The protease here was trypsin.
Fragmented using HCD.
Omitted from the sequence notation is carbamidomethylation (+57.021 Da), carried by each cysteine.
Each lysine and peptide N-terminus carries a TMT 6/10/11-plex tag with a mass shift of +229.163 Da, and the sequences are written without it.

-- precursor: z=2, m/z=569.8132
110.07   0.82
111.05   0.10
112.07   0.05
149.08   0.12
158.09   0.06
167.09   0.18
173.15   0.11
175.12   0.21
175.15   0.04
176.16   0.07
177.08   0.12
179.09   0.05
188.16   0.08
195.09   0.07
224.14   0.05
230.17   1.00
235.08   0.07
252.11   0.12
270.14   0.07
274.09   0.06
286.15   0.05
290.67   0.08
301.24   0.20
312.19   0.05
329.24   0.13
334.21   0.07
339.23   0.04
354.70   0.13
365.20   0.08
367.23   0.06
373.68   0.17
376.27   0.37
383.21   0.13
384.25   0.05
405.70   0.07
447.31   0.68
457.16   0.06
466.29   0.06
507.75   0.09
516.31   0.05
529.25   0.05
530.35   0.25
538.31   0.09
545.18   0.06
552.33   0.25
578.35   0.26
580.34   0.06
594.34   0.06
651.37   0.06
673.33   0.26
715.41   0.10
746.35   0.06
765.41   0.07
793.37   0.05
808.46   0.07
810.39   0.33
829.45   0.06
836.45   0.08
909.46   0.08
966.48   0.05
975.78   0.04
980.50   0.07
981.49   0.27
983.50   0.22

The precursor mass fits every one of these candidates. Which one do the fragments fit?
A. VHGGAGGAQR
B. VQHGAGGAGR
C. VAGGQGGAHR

Candidate A: VHGGAGGAQR. Matched b and y ion counts: 12 for A, 6 for B and 5 for C.

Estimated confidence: 0.99
Annotation:
- 110.07: H immonium
- 158.09: y1-17
- 175.12: y1
- 230.17: cleaved tag
- 252.11: internal HGG
- 286.15: y2-17
- 301.24: a1
- 329.24: b1
- 354.70: b6^2
- 383.21: b7^2
- 405.70: y9^2
- 466.29: b2
- 580.34: b4
- 651.37: b5
- 673.33: y8
- 765.41: b7
- 793.37: y9-17
- 808.46: a8
- 810.39: y9
- 836.45: b8